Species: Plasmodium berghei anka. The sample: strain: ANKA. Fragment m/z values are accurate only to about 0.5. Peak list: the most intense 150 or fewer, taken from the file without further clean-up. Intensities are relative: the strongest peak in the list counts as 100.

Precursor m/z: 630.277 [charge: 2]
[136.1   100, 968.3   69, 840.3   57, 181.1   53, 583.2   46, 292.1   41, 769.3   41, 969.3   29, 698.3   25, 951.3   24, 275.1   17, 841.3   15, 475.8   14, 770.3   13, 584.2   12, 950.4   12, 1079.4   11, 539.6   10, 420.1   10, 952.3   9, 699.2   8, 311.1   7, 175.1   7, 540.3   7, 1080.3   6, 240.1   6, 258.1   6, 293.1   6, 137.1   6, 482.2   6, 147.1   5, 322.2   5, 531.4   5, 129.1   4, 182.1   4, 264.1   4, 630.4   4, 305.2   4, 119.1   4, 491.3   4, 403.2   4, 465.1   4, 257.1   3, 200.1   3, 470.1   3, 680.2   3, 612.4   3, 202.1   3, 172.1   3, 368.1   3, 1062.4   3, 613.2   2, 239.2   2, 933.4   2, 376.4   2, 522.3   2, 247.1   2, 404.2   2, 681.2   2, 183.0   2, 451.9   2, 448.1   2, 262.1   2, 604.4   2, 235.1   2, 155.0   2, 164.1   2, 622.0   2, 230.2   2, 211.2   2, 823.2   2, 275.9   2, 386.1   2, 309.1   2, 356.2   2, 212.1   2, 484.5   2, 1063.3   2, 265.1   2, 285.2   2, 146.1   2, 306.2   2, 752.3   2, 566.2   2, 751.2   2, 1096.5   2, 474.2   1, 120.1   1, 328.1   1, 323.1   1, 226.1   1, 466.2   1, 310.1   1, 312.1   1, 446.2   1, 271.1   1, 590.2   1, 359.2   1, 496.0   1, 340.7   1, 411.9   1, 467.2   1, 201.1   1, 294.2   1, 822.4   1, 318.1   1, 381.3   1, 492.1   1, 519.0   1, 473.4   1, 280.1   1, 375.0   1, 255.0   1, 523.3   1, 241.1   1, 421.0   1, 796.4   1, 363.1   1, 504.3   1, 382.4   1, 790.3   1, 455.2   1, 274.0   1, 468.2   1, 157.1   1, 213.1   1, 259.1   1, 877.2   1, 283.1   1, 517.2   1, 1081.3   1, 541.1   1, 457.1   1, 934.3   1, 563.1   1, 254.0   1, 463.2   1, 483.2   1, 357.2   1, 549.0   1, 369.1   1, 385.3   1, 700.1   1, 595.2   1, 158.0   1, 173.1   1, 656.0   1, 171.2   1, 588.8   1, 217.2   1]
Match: YQQAADTC[Carbamidomethyl]FR
Assignment confidence: 99%
PTMs: carbamidomethylation on C8
Elemental formula: C53H78N16O18S
Calculated mass: 1258.5401 Da
Cleavages seen: 8 of 9
Neutral mass: 1258.539 Da
Order not fixed by the main ion series: Y1-Q2
Peak identities: 175.1 is y1, 264.1 is a2, 275.1 is b2-NH3, 292.1 is b2, 305.2 is y2-NH3, 322.2 is y2, 403.2 is b3-NH3, 420.1 is b3, 421.0 is b3 iso1, 465.1 is y3-NH3, 466.2 is y3-NH3 iso1, 475.8 is y8-H2O^2, 482.2 is y3, 483.2 is y3 iso1, 491.3 is b4, 492.1 is b4 iso1, 583.2 is y4, 584.2 is y4 iso1, 680.2 is y5-H2O, 698.3 is y5, 699.2 is y5 iso1, 769.3 is y6, 770.3 is y6 iso1, 840.3 is y7, 841.3 is y7 iso1, 950.4 is y8-H2O, 951.3 is y8-NH3, 952.3 is y8-NH3 iso1, 968.3 is y8, 969.3 is y8 iso1, 1079.4 is y9-NH3, 1080.3 is y9-NH3 iso1